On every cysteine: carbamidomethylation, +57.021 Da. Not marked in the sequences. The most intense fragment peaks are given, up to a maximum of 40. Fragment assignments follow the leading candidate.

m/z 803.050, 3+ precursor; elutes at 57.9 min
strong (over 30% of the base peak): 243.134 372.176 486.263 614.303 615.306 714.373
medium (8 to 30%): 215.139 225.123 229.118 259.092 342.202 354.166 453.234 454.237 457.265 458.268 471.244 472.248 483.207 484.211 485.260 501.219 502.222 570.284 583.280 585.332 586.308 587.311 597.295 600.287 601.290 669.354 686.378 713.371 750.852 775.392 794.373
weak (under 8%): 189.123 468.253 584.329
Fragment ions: y13 2+ = 750.852, y14 2+ = 794.373
Candidates, best first:
1) YTEALELSPSGPNSHVYLCNR (0.60)

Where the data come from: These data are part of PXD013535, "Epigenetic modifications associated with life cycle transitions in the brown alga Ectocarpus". Sample origin: Ectocarpus siliculosus. Sample details: strain: Ec32; material: histones from isolated nuclei; extract: acid-extracted histones, SDS-PAGE gel band, protease digest. Protease used: trypsin. Which instrument and fragmentation? Q Exactive HF-X and HCD.